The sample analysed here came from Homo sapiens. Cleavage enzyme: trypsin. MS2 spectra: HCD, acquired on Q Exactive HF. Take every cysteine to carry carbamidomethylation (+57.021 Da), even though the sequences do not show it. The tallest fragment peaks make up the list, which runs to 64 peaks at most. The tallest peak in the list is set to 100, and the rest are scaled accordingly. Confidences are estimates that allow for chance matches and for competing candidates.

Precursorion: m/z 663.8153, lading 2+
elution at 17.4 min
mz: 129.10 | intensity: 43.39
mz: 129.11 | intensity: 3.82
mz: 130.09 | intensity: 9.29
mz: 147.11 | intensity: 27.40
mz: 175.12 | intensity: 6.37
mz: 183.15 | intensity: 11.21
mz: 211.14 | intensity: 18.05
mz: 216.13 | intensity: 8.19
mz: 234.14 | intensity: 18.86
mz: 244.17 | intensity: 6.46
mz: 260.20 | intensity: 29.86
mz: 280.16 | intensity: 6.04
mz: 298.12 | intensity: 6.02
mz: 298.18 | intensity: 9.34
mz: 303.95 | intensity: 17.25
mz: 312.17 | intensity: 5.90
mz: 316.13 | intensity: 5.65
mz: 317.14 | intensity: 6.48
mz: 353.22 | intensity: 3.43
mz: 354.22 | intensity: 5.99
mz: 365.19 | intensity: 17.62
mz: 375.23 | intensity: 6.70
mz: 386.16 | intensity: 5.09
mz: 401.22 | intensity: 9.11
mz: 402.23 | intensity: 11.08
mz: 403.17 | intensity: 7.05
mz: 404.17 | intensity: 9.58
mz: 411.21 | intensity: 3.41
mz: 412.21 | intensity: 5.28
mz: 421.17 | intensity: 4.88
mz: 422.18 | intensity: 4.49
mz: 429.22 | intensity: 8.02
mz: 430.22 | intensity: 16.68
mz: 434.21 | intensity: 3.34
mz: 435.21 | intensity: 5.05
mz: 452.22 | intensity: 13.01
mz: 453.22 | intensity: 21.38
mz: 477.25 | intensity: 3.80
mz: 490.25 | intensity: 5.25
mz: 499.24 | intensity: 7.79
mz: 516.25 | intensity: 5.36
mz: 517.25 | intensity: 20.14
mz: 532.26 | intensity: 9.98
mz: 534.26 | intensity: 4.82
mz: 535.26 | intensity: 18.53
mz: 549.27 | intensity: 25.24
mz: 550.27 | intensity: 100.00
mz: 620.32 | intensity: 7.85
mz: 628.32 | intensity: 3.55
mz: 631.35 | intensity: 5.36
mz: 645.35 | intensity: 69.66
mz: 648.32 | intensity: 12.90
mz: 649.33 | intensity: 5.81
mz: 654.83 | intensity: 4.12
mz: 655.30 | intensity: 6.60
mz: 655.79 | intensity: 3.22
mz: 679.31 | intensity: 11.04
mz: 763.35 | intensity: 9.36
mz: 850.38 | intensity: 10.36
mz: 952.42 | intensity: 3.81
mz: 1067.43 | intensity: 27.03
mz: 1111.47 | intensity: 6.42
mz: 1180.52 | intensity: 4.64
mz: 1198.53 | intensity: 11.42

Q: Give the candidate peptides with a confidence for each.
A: KSNFSN(+0.98)SADDIK
Est. probability: 0.99

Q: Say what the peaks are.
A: 129.10 = y1-H2O, 130.09 = y1-NH3, 147.11 = y1, 216.13 = b2, 260.20 = y2, 312.17 = b3-H2O, 375.23 = y3, 477.25 = b4, 490.25 = y4, 648.32 = y6, 655.30 = parent-NH3 2+, 679.31 = b6, 763.35 = y7, 850.38 = y8, 952.42 = b9, 1067.43 = b10, 1111.47 = y10, 1180.52 = b11, 1198.53 = y11

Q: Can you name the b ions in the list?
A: b2, b4, b6, b9, b10 and b11.

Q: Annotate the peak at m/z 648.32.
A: That peak, m/z 648.32, is y6: the last 6 residues (SADDIK), charge 1+.

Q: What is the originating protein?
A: Chromobox protein homolog 5 (CBX5, P45973), residues 91 to 102.

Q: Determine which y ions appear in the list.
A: y1, y2, y3, y4, y6, y7, y8, y10 and y11.